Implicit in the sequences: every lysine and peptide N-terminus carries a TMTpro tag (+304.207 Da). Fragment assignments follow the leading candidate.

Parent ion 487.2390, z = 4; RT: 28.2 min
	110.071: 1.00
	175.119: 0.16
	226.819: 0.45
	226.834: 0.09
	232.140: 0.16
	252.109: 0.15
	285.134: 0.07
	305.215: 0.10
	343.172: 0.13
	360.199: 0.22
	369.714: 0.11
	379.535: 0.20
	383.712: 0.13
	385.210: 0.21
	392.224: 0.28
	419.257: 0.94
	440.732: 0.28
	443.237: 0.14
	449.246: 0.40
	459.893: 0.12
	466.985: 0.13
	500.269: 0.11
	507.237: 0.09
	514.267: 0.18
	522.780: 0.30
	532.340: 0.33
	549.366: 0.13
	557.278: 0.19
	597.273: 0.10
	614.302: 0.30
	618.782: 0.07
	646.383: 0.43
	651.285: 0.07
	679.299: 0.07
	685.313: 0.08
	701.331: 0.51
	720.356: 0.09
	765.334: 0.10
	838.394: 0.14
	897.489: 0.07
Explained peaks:
* 110.071 = imm. H
* 175.119 = y1
* 232.140 = y2
* 252.109 = NH internal
* 285.134 = FH internal
* 305.215 = tag ion
* 343.172 = y3-NH3
* 360.199 = y3
* 383.712 = b4-NH3^2+
* 392.224 = b4^2+
* 419.257 = b1
* 440.732 = b5-NH3^2+
* 443.237 = y4-CH4SO
* 449.246 = b5^2+
* 507.237 = y4
* 514.267 = b6-NH3^2+
* 522.780 = b6^2+
* 532.340 = b2
* 557.278 = y5-CH4SO
* 614.302 = y6-CH4SO
* 646.383 = b3
* 701.331 = y7-CH4SO
* 720.356 = b10^2+
* 765.334 = y7
* 838.394 = y8-CH4SO
* 897.489 = b5
Best match: NLNHNFHSGNM(ox)QGR (very strong)
Monoisotopic mass: 1944.9298 Da; Error: -1.5 ppm; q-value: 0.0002; From protein: Phenylalanine--tRNA ligase beta subunit (pheT, Q6MMJ1); Residues: 571-584; Protein's organism: Bdellovibrio bacteriovorus; Residues whose order the peaks leave open: S8-N10

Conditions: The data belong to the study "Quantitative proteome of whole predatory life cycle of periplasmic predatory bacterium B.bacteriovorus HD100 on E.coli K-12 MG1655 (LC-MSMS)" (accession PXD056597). Organism(s): Bdellovibrio bacteriovorus HD100. Proteolysis was carried out with trypsin. The mass spectrometer used for acquisition was Orbitrap Fusion Lumos.